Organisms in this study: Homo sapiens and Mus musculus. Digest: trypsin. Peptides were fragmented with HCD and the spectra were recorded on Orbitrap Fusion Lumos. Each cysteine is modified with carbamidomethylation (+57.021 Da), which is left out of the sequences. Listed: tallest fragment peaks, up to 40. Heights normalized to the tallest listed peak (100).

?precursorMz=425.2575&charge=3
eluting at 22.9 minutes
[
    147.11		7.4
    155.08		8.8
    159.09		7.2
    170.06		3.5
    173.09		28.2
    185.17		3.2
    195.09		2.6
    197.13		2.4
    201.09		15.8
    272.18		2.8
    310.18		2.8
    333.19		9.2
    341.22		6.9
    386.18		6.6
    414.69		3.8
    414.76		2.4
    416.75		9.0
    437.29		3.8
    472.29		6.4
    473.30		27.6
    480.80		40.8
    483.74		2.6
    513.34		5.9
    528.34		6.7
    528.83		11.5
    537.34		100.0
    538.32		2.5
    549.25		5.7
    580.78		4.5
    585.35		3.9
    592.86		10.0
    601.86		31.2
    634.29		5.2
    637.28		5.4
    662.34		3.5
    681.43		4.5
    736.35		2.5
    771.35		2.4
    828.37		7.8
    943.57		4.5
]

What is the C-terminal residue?
K, lysine.

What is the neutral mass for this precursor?
In daltons, 1272.751, from (m/z − 1.00728) × 3.

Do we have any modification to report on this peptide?
No modifications to list.

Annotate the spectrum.
y1 = 147.11 | a2 = 173.09 | b2 = 201.09 | y7(2+) = 437.29 | y8-NH3(2+) = 472.29 | y8(2+) = 480.80 | y9-H2O(2+) = 528.34 | y9-NH3(2+) = 528.83 | y9(2+) = 537.34 | y10-H2O(2+) = 592.86 | y10(2+) = 601.86 | y8-NH3 = 943.57

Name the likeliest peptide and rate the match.
AEISTTRLRVK
Confidence in the match: almost certain

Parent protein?
Protein WWC2 (WWC2, Q6AWC2, Homo sapiens), residues 166 to 176.

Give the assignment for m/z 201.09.
The ion observed at m/z 201.09 is b2. It represents the first 2 residues (AE), charge 1+.

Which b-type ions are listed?
b2.

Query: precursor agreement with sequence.
Theoretical m/z = 425.2577, thus error = -0.6 ppm.